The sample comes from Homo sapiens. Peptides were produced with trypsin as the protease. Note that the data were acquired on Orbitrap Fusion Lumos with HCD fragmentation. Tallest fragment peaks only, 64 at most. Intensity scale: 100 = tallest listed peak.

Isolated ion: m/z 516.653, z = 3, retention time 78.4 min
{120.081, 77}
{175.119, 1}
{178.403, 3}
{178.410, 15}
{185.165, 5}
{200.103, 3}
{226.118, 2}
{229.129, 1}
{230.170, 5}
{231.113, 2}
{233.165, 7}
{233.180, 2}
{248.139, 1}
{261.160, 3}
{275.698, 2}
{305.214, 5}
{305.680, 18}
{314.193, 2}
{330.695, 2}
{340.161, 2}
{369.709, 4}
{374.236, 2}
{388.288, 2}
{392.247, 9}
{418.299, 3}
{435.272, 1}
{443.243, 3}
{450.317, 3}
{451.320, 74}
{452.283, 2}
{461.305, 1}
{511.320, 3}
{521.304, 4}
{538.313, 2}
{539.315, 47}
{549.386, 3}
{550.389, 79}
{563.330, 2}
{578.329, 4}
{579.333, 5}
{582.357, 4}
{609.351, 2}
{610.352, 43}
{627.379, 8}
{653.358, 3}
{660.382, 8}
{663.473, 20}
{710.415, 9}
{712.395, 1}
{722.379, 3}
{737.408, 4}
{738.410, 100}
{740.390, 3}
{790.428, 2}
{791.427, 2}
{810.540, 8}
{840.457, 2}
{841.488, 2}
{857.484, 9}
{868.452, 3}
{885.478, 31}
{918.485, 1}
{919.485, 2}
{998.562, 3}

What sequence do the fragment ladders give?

Converting the precursor at m/z 516.653 (3+) to neutral mass gives 1546.937 Da.

We read the y series from the C-terminus, starting from water plus a proton (19.018):
y1 451.320: +432.302 = K(+304.21)
y2 550.389: +99.069 = V
y3 663.473: +113.084 = L/I
y4 810.540: +147.067 = F
What remains between the final y ion and the whole peptide (MH+)? 737.40 = a gap (residues unknown)

The b-ion series, read from the N-terminus, with a start of 1.007 (one proton):
b1 392.247: +391.240 = S with the terminal +304.21
b2 539.315: +147.068 = F
b3 610.352: +71.037 = A
b4 738.410: +128.058 = Q
b5 885.478: +147.068 = F
b6 998.562: +113.084 = L/I
Subtracting water and the last b ion from MH+: 531.37 = possibly K(+304.21) + V

Matched to [TMTpro]-SFAQFLVK[TMTpro], 1546.937 Da calc. The masses do not tell L from I, so that choice is not read from the ladders.

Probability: 0.99
Annotated peaks:
- 451.320: y(1)
- 550.389: y(2)
- 275.698: y(2)++
- 663.473: y(3)
- 810.540: y(4)
- 392.247: b(1)
- 539.315: b(2)
- 610.352: b(3)
- 738.410: b(4)
- 885.478: b(5)
- 998.562: b(6)
- 521.304: b(2)-H2O
- 868.452: b(5)-NH3
- 511.320: a(2)
- 582.357: a(3)
- 710.415: a(4)
- 857.484: a(5)
- 200.103: internal AQ
- 233.165: internal FL-CO
- 261.160: internal FL
- 120.081: imm F
- 305.214: intact tag